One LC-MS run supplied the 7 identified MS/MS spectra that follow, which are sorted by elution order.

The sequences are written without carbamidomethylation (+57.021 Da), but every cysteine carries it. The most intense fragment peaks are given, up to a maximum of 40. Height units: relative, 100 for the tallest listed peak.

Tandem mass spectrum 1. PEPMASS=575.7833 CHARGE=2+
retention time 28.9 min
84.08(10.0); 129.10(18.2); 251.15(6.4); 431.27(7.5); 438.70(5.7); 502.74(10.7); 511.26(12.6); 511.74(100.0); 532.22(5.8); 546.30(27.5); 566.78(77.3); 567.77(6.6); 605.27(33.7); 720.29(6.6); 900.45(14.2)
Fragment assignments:
ion	m/z
y3 +RQK	431.27
y4 +D	546.30
y8^2	511.26
b5	605.27
b6 +D	720.29
b7^2 +R	438.70
b8^2 +Q	502.74
y1-H2O	129.10
precursor-H2O^2	566.78
K-NH3 immonium	84.08
Leading candidate: ERFGDDRQK 0.99
Modifications: none; Molecular formula: C47H75N17O17; Precursor mass error: -0.6 ppm

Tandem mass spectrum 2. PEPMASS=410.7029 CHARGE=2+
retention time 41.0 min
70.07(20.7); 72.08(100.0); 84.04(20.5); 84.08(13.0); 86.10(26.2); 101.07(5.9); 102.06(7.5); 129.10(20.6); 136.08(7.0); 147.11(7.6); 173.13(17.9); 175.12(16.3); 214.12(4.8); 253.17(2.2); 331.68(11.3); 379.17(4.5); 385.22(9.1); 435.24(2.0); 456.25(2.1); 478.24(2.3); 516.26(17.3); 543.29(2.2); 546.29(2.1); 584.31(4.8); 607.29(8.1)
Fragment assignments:
ion	m/z
y1 +R	175.12
y3 +M(ox)G	379.17
y4 +V	478.24
y5 +E	607.29
b2 +VN	214.12
y5-CH4SO	543.29
V immonium	72.08
E-H2O immonium	84.04
E immonium	102.06
Leading candidate: VNEVM(ox)GR 0.99
Modifications: oxidation on M5; Molecular formula: C32H57N11O12S; Precursor mass error: +0.4 ppm

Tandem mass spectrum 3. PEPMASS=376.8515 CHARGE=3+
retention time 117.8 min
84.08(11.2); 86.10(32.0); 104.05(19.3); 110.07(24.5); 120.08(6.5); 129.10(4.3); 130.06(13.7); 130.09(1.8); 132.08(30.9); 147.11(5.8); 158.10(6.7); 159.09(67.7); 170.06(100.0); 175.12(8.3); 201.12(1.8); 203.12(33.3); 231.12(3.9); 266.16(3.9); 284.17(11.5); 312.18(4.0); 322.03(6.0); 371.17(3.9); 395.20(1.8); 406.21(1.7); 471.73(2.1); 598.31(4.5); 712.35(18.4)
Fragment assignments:
ion	m/z
y1 +K	147.11
y2 +H	284.17
y4 +WQ	598.31
y5 +N	712.35
y6^2 +V	406.21
y7^2 +M	471.73
y1-H2O	129.10
y1-NH3	130.09
y2-H2O	266.16
y3-NH3	395.20
precursor-NH3^3	371.17
K-NH3 immonium	84.08
M immonium	104.05
H immonium	110.07
W immonium	159.09
Leading candidate: WMVNWQHK 0.99
Modifications: none; Molecular formula: C53H73N15O11S; Precursor mass error: -0.7 ppm

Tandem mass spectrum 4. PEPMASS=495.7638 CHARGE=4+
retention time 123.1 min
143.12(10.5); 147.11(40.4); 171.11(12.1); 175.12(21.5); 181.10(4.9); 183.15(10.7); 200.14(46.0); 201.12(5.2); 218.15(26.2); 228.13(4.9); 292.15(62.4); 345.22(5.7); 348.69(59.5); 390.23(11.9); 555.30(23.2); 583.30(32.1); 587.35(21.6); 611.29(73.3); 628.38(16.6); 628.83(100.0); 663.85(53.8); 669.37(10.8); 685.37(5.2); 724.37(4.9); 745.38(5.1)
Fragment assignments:
ion	m/z
y1 +K	147.11
y2 +A	218.15
y4 +TA	390.23
y10^2	555.30
y11^2 +F	628.83
y12^2 +I	685.37
b5	611.29
b11^2	663.85
b12^2 +Y	745.38
y2-H2O	200.14
y2-NH3	201.12
a5	583.30
Leading candidate: AYRGYIFLRGEYTTAAK 0.99
Modifications: none; Molecular formula: C92H138N24O25; Precursor mass error: -0.2 ppm

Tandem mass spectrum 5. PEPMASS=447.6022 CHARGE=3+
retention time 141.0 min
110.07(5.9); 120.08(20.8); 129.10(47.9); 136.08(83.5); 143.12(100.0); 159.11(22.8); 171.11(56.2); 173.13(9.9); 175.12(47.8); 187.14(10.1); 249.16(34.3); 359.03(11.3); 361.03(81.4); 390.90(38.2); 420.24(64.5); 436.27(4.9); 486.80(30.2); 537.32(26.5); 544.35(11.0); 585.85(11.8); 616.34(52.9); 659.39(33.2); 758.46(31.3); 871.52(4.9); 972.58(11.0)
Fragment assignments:
ion	m/z
y1 +R	175.12
y4 +QLK	544.35
y5 +D	659.39
y6 +V	758.46
y7 +L	871.52
y7^2	436.27
y8 +T	972.58
y8^2	486.80
y9^2 +T	537.32
y10^2 +P	585.85
y10^3	390.90
b2 +GL	171.11
a2	143.12
Leading candidate: GLPTTLVDQLKR 0.99
Modifications: none; Molecular formula: C59H105N17O18; Precursor mass error: +1.8 ppm

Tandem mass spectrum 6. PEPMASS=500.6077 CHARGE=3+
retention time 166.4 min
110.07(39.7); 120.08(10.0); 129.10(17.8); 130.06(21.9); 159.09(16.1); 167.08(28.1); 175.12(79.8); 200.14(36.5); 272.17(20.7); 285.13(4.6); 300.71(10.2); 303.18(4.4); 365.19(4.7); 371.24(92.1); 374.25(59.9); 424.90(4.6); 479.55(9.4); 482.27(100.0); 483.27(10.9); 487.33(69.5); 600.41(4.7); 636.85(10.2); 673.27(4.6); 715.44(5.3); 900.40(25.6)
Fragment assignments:
ion	m/z
y1 +R	175.12
y3 +AK	374.25
y4 +L	487.33
y5 +I	600.41
y5^2	300.71
y6 +D	715.44
y10^2	636.85
y10^3	424.90
b3 +NIH	365.19
b7	900.40
a2	200.14
int(HF)	285.13
H immonium	110.07
F immonium	120.08
W immonium	159.09
Leading candidate: NIHFSWDILAKR 0.99
Modifications: none; Molecular formula: C70H106N20O17; Precursor mass error: -2.1 ppm

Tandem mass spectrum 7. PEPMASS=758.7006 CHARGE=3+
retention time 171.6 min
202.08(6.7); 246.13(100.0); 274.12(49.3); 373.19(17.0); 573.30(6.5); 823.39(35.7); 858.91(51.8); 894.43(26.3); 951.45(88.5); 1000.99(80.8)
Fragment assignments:
ion	m/z
y10^2	573.30
y15^2	823.39
y16^2 +A	858.91
y17^2 +A	894.43
y18^2 +N	951.45
y19^2 +V	1000.99
b2 +CL	274.12
b3 +V	373.19
a2	246.13
Leading candidate: CLVNAAGAWADRVAEQCGVAR 0.90
Modifications: only the fixed ones; Molecular formula: C94H152N32O30S2; Precursor mass error: +0.3 ppm

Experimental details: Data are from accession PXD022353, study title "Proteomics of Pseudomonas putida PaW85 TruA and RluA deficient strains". Sample organism: Pseudomonas putida KT2440. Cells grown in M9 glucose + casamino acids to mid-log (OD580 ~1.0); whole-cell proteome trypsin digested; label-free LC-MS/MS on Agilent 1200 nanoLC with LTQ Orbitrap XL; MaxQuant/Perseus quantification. Sample conditions: strain: PaW85 (KT2440 isogenic); material: whole cells; genotype: wild type; medium: M9 glucose + casamino acids; time: mid-log phase. Peptides were generated by digestion with trypsin. Spectrometer: LTQ Orbitrap XL.